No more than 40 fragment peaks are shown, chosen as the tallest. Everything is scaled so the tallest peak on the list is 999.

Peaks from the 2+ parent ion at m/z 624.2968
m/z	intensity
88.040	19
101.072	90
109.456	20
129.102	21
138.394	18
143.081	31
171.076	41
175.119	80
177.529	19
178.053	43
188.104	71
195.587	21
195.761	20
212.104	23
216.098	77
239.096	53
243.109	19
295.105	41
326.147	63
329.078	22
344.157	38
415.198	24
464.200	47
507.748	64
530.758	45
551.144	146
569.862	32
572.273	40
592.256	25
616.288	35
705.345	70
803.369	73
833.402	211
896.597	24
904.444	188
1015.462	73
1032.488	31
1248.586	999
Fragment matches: 464.20 = y4, 592.26 = y5 +Q, 705.35 = y6 +L, 833.40 = y8 +GA, 904.44 = y9 +A, 1032.49 = y10 +Q, 216.10 = b2 +NT, 344.16 = b3 +Q, 415.20 = b4 +A, 129.10 = y1-H2O, 1015.46 = y10-NH3, 507.75 = y10-H2O++, 326.15 = b3-H2O, 188.10 = a2, 88.04 = imm. D, 101.07 = imm. Q
Hits:
- NTQAGALQDSDK (very strong)
Chemical formula: C49H82N16O22
Calculated monoisotopic mass: 1246.5790 Da
Precursor mass error: +0.1 ppm
Matched intensity: 38%
Precursor neutral mass: 1246.579 Da
Stretches of unproven order: N1-T2, G5-A6, D9-K12

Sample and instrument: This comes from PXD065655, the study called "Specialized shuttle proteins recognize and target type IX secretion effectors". Species: Flavobacterium johnsoniae. Experimental condition: strain: CJ1827 (streptomycin-resistant derivative of ATCC 17061); material: cell lysate; medium: Casitone Yeast Extract (CYE); extract: anti-GFP co-immunoprecipitation after DSSO cross-linking. enzyme=trypsin. Instrument = Q Exactive Plus. Processing: isotope clusters collapsed and converted to charge 1; other peaks left as measured.